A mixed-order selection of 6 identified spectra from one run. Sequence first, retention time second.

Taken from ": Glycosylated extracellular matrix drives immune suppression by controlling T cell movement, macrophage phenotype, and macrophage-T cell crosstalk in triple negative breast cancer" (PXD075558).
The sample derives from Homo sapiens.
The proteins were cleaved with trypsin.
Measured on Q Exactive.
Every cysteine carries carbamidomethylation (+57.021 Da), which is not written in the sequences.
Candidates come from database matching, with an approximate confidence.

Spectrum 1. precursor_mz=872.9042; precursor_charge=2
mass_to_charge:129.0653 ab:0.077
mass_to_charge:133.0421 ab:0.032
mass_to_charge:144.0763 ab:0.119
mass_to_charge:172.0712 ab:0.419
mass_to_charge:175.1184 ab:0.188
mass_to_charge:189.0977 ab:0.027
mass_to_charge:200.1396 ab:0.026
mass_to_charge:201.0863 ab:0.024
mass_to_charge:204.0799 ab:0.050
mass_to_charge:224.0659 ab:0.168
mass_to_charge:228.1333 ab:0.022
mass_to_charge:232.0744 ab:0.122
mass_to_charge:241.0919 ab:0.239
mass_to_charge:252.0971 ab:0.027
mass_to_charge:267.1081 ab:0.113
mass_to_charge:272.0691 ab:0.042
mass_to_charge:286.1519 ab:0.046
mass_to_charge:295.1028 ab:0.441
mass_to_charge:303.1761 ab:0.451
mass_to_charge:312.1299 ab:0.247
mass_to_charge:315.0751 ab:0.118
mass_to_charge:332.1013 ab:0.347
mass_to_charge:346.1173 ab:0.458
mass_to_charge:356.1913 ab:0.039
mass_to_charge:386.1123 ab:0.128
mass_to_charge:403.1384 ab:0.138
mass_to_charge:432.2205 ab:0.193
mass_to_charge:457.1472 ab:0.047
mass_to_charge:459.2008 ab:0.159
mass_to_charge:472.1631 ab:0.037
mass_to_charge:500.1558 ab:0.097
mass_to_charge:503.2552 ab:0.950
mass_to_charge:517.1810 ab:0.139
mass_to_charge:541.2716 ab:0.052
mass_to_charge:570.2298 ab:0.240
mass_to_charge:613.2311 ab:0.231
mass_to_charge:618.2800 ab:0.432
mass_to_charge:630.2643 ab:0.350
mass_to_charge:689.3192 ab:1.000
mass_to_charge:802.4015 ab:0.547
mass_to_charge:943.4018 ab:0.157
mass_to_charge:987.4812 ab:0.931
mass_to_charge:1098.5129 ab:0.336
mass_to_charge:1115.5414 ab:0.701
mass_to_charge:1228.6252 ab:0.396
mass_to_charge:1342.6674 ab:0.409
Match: [+43.0058]-QCANLQNAIADAEQR (0.85)
Identified fragments: 133.04 C(cam) immonium, 144.08 a1, 172.07 b1, 175.12 y1, 200.14 internal-NL-CO, 201.09 internal-AE, 204.08 internal-CA-CO, 228.13 internal-NL, 232.07 internal-CA, 286.15 y2-NH3, 303.18 y2, 315.08 b2-NH3, 332.10 b2, 346.12 internal-CAN, 356.19 internal-NLQ, 386.11 b3-NH3, 403.14 b3, 432.22 y3, 459.20 internal-CANL, 500.16 b4-NH3, 503.26 y4, 517.18 b4, 618.28 y5, 630.26 b5, 689.32 y6, 802.40 y7, 943.40 b8, 987.48 y9, 1098.51 y10-NH3, 1115.54 y10, 1228.63 y11, 1342.67 y12
Elution time: 97.1 minutes

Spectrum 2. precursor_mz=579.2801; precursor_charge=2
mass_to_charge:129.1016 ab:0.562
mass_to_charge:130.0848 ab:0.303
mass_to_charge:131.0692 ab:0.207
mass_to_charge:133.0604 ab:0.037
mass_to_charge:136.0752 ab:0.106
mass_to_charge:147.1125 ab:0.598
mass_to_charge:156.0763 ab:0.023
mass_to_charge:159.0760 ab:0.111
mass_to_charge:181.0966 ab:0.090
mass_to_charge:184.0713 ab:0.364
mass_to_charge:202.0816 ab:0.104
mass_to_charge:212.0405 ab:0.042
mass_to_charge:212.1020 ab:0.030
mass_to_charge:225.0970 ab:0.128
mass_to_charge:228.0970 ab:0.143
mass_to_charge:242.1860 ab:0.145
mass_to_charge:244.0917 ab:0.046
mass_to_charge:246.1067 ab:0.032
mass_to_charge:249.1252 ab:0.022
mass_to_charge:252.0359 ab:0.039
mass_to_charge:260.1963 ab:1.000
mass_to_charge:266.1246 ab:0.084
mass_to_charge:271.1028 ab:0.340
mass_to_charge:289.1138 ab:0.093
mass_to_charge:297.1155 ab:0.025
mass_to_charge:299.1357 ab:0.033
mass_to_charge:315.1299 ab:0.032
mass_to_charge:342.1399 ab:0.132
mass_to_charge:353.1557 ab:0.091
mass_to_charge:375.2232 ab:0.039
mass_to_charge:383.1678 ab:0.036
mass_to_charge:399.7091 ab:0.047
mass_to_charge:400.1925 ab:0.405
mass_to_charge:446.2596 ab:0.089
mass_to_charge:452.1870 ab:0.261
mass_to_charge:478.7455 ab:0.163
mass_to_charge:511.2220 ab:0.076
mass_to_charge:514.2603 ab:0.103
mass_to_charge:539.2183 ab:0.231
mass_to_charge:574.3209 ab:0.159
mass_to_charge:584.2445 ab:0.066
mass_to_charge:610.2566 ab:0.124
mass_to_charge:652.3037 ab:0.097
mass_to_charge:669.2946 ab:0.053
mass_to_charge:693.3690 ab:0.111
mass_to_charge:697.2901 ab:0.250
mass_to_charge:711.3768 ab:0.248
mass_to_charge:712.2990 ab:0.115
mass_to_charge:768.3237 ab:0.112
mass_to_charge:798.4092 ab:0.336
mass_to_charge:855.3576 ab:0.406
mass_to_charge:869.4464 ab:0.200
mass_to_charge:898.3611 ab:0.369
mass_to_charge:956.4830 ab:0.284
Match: [+43.0058]-SASASHQADIK (0.90)
Identified fragments: 129.10 y1-H2O, 130.08 y1-NH3, 147.11 y1, 159.08 internal-AS, 184.07 b2-H2O, 202.08 b2, 225.10 internal-SH, 228.10 internal-SAS-H2O, 242.19 y2-H2O, 246.11 internal-SAS, 260.20 y2, 266.12 internal-HQ, 271.10 b3-H2O, 289.11 b3, 315.13 internal-QAD, 342.14 b4-H2O, 353.16 internal-SHQ, 375.22 y3, 383.17 b8-H2O++, 399.71 y7++, 446.26 y4, 452.19 internal-HQAD, 478.75 y9++, 514.26 y10++, 574.32 y5, 584.24 b6, 693.37 y6-H2O, 711.38 y6, 712.30 b7, 798.41 y7, 869.45 y8, 898.36 b9, 956.48 y9
Elution time: 36.0 minutes

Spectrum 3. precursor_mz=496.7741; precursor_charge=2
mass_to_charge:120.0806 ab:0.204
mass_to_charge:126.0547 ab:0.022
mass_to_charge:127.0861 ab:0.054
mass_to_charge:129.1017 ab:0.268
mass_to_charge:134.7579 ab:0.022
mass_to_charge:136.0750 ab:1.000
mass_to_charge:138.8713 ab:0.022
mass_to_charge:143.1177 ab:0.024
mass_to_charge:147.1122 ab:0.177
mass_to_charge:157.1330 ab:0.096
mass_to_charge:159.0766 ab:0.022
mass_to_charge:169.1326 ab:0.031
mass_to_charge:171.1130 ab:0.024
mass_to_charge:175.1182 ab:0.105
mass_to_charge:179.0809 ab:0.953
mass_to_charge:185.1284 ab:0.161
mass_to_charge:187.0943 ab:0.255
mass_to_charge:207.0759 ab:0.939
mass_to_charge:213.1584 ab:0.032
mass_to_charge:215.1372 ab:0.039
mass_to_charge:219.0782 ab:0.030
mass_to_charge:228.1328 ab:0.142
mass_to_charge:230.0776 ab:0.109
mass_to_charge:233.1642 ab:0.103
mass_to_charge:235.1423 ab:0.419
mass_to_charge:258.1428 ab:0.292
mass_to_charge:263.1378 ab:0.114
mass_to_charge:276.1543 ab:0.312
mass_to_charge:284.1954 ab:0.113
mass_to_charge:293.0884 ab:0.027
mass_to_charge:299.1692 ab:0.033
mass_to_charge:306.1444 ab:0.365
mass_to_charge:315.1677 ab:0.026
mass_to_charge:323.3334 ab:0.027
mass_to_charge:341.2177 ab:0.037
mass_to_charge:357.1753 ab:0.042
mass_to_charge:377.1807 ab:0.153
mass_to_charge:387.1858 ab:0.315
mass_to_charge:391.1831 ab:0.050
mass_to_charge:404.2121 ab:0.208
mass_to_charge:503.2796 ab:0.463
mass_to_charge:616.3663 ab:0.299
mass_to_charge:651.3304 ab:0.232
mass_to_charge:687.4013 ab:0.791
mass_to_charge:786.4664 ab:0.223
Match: [+43.0058]-YVALVQEK (0.85)
Identified fragments: 129.10 y1-H2O, 136.08 Y immonium, 143.12 internal-VA-CO, 147.11 y1, 157.13 internal-AL-CO, 171.11 internal-VA, 179.08 a1, 185.13 internal-AL, 207.08 b1, 213.16 internal-LV, 228.13 internal-VQ, 258.14 y2-H2O, 276.15 y2, 284.20 internal-VAL, 306.14 b2, 341.22 internal-LVQ, 357.18 internal-VQE, 377.18 b3, 387.19 y3-NH3, 404.21 y3, 503.28 y4, 616.37 y5, 687.40 y6, 786.47 y7
Elution time: 97.1 minutes

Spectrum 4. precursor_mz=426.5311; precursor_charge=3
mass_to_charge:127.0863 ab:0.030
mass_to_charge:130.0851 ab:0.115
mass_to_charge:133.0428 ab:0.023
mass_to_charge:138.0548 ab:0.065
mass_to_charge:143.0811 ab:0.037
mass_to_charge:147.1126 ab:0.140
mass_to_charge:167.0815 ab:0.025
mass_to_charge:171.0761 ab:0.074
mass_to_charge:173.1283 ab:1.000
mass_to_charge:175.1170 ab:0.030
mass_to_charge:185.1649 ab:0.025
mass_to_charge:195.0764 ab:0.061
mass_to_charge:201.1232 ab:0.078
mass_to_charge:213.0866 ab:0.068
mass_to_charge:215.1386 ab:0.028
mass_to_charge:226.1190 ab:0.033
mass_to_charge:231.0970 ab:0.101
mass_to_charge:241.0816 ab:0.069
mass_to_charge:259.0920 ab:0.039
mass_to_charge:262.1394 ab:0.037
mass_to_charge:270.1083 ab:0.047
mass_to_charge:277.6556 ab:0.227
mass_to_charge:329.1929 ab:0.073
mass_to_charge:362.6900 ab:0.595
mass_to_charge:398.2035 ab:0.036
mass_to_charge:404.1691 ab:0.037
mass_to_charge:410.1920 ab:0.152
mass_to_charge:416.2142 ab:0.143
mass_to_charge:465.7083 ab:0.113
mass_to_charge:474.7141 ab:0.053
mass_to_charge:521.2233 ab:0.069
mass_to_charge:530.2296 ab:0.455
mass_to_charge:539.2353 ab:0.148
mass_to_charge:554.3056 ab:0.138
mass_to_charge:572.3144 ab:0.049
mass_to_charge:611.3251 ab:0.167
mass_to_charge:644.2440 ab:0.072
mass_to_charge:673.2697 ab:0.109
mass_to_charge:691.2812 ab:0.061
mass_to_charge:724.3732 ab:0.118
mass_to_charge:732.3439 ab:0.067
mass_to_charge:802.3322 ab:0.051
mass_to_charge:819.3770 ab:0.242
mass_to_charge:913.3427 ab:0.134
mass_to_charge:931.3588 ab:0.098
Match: SIEESCRPGDK (0.99)
Identified fragments: 130.09 y1-NH3, 133.04 C(cam) immonium, 147.11 y1, 173.13 a2, 201.12 b2, 231.10 internal-EE-CO, 241.08 internal-EE-H2O, 259.09 internal-EE, 262.14 y2, 270.11 internal-PGD, 277.66 y5-H2O++, 398.20 y4-H2O, 404.17 internal-SCR, 410.19 y7++, 416.21 y4, 465.71 y8-H2O++, 474.71 y8++, 530.23 y9-H2O++, 539.24 y9++, 554.31 y5-H2O, 572.31 y5, 732.34 y6, 819.38 y7
Elution time: 34.9 minutes

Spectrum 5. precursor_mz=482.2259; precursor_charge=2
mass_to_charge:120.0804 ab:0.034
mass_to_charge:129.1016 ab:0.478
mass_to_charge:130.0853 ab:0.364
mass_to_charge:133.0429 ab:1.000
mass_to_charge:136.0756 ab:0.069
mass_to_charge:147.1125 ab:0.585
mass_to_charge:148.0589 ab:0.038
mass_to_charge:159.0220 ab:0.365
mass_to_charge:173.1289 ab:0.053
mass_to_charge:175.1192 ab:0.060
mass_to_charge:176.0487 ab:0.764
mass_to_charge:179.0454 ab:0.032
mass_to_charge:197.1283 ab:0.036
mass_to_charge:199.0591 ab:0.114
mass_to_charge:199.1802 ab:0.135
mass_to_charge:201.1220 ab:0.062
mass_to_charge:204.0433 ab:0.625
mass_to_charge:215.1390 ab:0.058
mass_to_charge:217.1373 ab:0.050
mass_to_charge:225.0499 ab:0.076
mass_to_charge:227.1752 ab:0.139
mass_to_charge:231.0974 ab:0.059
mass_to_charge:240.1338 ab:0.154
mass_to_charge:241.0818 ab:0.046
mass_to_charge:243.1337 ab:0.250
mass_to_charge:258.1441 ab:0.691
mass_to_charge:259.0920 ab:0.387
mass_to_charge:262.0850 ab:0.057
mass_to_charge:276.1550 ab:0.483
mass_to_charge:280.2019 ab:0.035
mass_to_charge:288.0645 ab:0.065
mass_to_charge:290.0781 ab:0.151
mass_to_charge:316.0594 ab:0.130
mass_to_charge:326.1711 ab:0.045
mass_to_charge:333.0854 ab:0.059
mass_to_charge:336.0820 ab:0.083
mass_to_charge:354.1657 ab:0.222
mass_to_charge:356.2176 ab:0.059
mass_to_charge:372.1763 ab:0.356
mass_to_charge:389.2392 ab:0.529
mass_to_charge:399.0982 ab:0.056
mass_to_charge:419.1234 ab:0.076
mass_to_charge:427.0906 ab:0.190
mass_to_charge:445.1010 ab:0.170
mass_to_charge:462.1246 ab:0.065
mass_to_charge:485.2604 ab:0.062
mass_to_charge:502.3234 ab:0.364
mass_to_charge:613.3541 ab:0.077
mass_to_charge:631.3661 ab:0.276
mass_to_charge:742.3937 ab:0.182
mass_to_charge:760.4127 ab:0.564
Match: [+43.0058]-CEELLEK (0.90)
Identified fragments: 129.10 y1-H2O, 130.09 y1-NH3, 133.04 C(cam) immonium, 147.11 y1, 176.05 a1, 199.18 internal-LL-CO, 204.04 b1, 215.14 internal-EL-CO, 227.18 internal-LL, 231.10 internal-EE-CO, 241.08 internal-EE-H2O, 243.13 internal-EL, 258.14 y2-H2O, 259.09 internal-EE, 276.16 y2, 333.09 b2, 354.17 internal-EEL-H2O, 356.22 internal-ELL, 372.18 internal-EEL, 389.24 y3, 462.12 b3, 485.26 internal-EELL, 502.32 y4, 613.35 y5-H2O, 631.37 y5, 742.39 y6-H2O, 760.41 y6
Elution time: 75.6 minutes

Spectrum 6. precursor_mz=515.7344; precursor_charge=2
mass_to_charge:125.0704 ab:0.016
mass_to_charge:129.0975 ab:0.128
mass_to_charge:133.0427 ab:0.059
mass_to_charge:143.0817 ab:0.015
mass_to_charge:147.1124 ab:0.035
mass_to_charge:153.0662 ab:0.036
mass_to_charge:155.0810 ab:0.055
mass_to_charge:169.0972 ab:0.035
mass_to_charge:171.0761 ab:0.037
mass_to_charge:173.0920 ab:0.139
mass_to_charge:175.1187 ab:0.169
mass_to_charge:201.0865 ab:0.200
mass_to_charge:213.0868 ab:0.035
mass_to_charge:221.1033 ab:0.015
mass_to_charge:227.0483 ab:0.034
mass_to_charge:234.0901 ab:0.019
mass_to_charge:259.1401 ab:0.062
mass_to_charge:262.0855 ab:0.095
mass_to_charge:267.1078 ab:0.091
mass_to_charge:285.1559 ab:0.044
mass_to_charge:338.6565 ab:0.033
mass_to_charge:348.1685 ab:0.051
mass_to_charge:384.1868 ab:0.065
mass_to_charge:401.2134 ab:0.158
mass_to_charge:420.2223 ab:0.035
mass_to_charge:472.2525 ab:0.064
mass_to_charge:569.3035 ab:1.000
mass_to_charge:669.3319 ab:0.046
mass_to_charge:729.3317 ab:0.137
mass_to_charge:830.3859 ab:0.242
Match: AETCPAPER (0.99)
Identified fragments: 133.04 C(cam) immonium, 169.10 internal-PA, 173.09 a2, 175.12 y1, 201.09 b2, 234.09 internal-TC-CO, 262.09 internal-TC, 285.16 y5++, 384.19 y3-NH3, 401.21 y3, 472.25 y4, 569.30 y5, 729.33 y6, 830.39 y7
Elution time: 32.3 minutes